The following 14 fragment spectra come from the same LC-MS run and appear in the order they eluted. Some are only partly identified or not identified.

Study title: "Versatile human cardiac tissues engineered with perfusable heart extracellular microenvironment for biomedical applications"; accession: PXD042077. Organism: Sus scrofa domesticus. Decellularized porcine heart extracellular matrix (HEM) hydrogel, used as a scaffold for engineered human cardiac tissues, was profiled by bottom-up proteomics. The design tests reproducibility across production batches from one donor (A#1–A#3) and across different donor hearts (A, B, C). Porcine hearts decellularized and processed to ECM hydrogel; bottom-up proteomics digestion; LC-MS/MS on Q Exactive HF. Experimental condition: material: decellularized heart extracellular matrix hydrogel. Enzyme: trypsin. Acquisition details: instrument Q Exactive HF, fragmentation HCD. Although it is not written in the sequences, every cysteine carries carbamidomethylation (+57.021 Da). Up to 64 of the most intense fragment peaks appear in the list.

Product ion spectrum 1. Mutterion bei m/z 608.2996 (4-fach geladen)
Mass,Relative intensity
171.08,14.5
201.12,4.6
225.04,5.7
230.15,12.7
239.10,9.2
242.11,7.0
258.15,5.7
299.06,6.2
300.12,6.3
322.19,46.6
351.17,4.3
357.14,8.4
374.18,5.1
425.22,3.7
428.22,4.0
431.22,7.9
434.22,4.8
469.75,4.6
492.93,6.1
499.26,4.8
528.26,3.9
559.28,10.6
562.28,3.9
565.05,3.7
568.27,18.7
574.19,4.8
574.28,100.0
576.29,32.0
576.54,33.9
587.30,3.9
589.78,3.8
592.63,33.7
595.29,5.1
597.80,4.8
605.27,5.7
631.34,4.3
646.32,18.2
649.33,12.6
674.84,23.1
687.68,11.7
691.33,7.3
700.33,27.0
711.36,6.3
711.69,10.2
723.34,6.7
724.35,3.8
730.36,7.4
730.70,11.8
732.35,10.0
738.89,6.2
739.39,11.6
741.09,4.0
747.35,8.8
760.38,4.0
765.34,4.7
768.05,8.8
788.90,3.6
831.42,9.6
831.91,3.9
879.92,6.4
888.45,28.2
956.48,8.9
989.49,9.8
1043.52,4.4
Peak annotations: none
Call: no confident match
Neutral mass: 2429.169 Da

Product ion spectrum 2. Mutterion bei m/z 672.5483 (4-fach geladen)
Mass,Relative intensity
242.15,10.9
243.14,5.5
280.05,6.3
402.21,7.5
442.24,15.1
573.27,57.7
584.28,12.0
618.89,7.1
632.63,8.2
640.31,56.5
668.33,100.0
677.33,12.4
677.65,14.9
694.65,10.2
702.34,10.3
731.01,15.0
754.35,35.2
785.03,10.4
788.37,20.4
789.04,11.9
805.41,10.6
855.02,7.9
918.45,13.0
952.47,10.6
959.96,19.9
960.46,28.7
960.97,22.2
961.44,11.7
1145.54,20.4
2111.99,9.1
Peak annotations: none
Call: unknown
Neutral mass: 2686.164 Da

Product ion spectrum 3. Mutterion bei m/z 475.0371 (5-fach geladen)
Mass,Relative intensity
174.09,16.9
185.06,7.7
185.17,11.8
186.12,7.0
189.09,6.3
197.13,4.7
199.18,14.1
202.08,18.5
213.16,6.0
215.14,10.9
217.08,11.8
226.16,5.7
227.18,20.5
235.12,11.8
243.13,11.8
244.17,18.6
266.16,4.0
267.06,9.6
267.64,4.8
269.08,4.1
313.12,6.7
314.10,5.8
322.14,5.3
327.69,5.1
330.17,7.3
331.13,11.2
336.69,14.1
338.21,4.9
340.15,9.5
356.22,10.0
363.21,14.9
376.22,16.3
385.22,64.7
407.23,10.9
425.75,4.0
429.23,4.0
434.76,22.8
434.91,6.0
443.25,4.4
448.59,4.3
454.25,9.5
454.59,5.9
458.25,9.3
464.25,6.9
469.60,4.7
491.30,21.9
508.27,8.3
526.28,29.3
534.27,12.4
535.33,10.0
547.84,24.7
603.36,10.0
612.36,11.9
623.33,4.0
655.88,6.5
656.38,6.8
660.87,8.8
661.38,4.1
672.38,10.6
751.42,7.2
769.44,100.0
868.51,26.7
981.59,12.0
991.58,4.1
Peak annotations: none
Call: no reliable match
Neutral mass: 2370.149 Da
Some peaks fit a peptide that may have been co-isolated: NSEIIVPHKYPK (3+), giving b2+ 202.08, y2+ 244.17, b3+ 331.13, y3+ 407.23, y5+ 672.38, y6+ 769.44, y7+ 868.51, y8+ 981.59

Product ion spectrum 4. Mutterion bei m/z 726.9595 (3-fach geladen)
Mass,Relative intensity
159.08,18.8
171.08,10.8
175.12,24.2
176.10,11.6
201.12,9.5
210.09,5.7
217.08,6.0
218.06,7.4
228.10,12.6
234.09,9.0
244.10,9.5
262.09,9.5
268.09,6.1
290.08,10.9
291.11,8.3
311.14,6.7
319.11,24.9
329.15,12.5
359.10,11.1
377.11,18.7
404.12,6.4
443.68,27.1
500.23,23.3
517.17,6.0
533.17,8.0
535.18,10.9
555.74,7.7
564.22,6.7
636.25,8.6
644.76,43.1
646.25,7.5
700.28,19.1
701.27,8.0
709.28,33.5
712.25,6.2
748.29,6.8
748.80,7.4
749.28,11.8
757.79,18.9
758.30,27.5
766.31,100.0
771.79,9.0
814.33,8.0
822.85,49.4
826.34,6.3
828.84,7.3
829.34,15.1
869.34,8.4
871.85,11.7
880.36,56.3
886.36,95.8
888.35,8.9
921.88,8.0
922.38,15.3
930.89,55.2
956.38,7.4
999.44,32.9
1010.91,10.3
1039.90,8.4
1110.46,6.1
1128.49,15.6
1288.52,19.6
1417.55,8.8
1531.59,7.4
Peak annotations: none
Call: no peptide assigned
Neutral mass: 2177.857 Da

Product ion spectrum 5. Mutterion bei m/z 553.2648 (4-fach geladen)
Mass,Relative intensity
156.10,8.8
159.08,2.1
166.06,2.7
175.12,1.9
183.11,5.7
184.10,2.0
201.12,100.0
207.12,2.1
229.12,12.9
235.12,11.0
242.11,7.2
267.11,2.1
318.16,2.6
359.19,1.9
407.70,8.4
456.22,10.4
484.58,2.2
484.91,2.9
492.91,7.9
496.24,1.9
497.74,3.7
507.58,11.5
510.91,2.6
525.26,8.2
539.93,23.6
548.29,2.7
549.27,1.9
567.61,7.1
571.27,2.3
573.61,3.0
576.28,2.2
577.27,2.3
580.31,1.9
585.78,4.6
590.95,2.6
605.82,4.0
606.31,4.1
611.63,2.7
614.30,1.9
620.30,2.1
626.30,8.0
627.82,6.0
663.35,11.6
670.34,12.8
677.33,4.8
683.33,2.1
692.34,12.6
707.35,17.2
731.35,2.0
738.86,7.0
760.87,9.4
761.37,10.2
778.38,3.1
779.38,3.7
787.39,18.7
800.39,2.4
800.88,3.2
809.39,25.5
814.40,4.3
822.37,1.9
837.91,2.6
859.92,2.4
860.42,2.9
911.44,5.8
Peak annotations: none
Call: no reliable match
Neutral mass: 2209.030 Da

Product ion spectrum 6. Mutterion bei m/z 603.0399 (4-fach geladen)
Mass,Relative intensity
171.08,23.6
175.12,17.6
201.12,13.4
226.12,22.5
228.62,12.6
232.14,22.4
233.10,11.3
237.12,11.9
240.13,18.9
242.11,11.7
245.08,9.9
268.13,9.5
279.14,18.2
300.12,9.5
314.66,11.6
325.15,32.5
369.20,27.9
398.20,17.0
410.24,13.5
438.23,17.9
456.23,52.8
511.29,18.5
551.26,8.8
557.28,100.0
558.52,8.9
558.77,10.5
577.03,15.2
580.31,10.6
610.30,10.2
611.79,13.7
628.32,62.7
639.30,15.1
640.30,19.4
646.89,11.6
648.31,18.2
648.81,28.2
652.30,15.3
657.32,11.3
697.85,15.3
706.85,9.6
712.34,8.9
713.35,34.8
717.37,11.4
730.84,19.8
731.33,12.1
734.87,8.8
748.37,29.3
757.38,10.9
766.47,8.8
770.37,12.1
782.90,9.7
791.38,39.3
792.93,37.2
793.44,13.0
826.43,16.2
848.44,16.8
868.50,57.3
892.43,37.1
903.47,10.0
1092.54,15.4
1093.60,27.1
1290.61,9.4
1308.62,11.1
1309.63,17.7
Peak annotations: none
Call: no reliable match
Neutral mass: 2408.130 Da

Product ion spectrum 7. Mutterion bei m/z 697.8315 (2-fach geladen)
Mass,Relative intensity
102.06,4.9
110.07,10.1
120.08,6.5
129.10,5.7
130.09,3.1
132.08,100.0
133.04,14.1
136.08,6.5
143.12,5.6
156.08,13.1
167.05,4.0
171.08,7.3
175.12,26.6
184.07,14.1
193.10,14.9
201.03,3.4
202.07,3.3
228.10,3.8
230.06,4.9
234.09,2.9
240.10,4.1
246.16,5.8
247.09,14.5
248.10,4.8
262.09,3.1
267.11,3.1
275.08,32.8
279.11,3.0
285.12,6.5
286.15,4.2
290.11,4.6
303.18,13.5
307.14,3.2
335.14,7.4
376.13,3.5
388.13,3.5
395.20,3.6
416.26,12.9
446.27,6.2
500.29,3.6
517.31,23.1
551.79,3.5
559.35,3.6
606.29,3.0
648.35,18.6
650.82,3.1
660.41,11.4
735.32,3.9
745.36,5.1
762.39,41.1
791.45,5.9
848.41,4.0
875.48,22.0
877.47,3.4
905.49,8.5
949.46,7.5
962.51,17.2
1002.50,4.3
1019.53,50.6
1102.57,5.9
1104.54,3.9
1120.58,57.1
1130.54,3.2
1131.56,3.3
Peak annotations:
| m/z | ion |
|---|---|
| 175.12 | y1+ +R |
| 303.18 | y2+ +Q |
| 905.49 | y7+ |
| 1019.53 | y8+ +N |
| 262.09 | b2+ +TC |
| 376.13 | b3+ +N |
| 286.15 | y2-NH3+ |
| 1002.50 | y8-NH3+ |
| 234.09 | a2+ |
| 102.06 | imm E |
| 133.04 | imm C(cam) |
Call: TCNNEVVKM(ox)QR (prob. 45%)
Neutral mass: 1393.648 Da

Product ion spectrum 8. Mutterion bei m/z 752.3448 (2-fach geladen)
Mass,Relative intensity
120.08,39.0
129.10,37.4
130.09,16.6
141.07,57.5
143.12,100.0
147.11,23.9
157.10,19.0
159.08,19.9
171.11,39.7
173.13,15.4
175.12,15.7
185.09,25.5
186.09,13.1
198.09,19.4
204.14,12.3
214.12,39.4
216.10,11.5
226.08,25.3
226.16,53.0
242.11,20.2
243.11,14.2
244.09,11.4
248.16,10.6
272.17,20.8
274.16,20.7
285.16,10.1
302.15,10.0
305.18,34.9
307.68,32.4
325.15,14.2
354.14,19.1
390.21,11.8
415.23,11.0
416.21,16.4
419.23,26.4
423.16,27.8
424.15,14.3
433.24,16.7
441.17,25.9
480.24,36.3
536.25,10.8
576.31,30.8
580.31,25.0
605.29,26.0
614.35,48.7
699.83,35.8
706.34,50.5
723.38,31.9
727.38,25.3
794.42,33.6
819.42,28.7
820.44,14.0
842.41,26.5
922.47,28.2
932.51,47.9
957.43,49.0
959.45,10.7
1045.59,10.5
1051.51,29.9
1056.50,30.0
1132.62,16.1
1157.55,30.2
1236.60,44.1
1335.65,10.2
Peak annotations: none
Call: no peptide assigned
Neutral mass: 1502.675 Da

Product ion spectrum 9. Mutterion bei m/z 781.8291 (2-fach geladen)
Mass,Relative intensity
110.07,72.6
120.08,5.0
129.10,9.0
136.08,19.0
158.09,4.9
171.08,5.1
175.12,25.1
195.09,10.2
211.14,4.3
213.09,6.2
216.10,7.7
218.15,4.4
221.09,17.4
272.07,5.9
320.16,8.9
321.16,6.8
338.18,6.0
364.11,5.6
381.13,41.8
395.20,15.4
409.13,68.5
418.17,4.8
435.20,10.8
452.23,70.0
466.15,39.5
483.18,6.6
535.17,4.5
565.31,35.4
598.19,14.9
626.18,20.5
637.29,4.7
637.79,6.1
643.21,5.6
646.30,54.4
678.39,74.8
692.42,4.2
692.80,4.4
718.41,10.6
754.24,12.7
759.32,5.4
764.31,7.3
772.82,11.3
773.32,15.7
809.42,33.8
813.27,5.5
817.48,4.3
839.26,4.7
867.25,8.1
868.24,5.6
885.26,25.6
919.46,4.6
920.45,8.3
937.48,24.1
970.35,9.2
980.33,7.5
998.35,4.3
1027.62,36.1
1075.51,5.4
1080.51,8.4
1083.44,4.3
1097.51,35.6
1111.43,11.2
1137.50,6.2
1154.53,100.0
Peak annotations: none
Call: no confident match
Neutral mass: 1561.644 Da

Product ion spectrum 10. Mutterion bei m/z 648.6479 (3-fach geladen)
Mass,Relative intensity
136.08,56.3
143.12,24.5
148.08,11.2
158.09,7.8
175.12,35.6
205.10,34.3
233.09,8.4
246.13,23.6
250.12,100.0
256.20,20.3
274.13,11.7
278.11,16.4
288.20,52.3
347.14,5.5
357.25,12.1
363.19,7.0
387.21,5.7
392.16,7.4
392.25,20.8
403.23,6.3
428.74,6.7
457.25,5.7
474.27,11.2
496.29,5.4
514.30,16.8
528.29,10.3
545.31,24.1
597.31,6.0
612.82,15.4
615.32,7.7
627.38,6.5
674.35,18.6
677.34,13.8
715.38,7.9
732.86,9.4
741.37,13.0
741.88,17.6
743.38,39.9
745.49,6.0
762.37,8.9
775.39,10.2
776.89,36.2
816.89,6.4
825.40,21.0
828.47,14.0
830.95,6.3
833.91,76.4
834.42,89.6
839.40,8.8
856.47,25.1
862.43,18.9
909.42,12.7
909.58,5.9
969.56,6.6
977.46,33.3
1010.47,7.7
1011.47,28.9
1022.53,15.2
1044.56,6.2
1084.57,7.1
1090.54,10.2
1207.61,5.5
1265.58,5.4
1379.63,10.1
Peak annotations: none
Call: unassigned
Neutral mass: 1942.922 Da

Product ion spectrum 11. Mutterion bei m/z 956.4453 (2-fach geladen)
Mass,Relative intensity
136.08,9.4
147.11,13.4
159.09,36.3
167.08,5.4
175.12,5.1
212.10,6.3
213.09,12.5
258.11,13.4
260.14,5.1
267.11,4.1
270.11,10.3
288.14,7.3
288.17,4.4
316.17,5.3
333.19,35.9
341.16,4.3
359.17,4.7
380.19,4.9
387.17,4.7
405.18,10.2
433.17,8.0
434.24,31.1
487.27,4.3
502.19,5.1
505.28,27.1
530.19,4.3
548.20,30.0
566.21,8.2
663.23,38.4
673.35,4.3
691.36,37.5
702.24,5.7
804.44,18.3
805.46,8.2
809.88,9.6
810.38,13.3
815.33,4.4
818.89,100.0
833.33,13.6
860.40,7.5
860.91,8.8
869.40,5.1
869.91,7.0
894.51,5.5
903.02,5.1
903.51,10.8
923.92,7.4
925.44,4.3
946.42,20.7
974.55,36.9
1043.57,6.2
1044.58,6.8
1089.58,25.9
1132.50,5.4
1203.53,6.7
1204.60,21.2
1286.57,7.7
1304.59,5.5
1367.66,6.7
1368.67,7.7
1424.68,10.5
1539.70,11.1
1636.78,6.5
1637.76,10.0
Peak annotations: none
Call: no peptide assigned
Neutral mass: 1910.876 Da

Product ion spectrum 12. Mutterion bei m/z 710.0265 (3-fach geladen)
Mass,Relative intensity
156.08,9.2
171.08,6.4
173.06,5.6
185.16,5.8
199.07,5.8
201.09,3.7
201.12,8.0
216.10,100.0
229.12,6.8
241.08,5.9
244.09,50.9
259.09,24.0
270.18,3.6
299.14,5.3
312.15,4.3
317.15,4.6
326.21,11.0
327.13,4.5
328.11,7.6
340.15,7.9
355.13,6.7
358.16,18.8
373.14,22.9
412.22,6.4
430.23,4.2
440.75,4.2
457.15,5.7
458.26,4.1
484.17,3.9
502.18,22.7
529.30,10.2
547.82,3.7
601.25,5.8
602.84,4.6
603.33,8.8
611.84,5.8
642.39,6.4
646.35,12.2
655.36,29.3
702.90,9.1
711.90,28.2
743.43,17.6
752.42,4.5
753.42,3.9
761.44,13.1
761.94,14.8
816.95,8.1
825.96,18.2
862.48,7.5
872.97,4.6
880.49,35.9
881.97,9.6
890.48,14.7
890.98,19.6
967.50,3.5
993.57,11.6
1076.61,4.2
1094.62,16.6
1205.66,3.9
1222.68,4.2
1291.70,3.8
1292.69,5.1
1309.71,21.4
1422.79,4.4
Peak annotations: none
Call: none found
Neutral mass: 2127.058 Da

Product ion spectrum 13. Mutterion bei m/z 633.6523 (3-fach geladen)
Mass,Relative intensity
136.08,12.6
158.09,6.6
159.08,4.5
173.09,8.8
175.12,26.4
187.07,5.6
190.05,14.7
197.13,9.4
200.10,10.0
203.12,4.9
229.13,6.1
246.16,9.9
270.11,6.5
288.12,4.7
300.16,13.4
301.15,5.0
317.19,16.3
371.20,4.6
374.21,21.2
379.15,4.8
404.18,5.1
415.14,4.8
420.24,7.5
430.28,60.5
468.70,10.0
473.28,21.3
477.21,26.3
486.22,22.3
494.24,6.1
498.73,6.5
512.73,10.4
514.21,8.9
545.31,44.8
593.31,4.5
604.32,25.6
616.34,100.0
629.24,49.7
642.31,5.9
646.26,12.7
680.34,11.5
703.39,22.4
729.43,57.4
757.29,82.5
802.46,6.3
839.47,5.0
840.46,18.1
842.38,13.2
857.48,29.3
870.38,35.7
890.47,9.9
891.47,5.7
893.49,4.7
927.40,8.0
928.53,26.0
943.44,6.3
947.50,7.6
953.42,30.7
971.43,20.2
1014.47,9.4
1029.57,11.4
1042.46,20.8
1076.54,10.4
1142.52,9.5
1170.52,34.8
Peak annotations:
| m/z | ion |
|---|---|
| 175.12 | y1+ +R |
| 246.16 | y2+ +A |
| 317.19 | y3+ +A |
| 374.21 | y4+ +G |
| 473.28 | y5+ +V |
| 604.32 | y6+ +M |
| 703.39 | y7+ +V |
| 802.46 | y8+ +V |
| 187.07 | b2+ +DA |
| 288.12 | b3+ +T |
| 158.09 | y1-NH3+ |
| 229.13 | y2-NH3+ |
| 270.11 | b3-H2O+ |
| 159.08 | a2+ |
| 136.08 | imm Y |
Call: DATLQDMGTYVVMVGAAR as its M+1 isotope (prob. 90%)
Mods: none
Formula: C80H132N22O27S2
Bond coverage: 10 of 17
Neutral mass: 1897.935 Da (M+1 peak)

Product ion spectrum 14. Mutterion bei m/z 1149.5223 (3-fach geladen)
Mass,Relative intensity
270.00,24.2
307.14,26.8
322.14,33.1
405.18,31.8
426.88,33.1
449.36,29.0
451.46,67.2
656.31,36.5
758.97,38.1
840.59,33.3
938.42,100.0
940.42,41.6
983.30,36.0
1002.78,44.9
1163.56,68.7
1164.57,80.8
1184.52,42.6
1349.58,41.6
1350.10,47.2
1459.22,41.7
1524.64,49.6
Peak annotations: none
Call: unassigned
Neutral mass: 3445.545 Da